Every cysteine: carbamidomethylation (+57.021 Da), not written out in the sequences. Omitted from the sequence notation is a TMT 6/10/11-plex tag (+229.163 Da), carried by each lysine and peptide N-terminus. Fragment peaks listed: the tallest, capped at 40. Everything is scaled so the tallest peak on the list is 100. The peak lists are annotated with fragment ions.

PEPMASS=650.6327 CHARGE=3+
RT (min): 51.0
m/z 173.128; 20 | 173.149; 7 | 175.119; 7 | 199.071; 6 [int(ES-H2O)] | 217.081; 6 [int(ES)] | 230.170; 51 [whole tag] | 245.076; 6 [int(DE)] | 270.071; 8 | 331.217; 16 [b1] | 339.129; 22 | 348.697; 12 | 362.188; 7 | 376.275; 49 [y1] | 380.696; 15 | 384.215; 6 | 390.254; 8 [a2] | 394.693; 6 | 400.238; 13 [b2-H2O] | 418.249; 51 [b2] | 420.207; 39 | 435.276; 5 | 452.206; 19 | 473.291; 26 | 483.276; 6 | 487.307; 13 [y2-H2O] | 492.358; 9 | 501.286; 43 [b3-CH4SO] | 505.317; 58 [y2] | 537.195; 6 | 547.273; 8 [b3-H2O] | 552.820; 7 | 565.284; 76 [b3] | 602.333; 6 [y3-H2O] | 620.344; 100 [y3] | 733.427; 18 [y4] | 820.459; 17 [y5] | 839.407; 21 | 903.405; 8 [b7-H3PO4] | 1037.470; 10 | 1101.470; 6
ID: TSM[Oxidation]PS[Phospho]GDESIDEK
P(correct): 0.99
Mods: oxidation on M3 and phosphorylation on S5; Monoisotopic mass: 1948.8743 Da; Cleavages seen: 8 of 12; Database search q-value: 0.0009; Protein: DNA excision repair protein ERCC-6 (ERCC6, Q03468); Taxon: Homo sapiens

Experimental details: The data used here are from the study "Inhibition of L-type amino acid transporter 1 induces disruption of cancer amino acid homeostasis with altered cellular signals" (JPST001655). Source organism: Homo sapiens. Conditions of this sample: material: biliary tract cancer cells; strain: KKU-100; time: 15 min; extract: Fe(III)-IMAC phosphopeptide enrichment. The digesting enzyme was trypsin. Spectra were acquired on Q Exactive.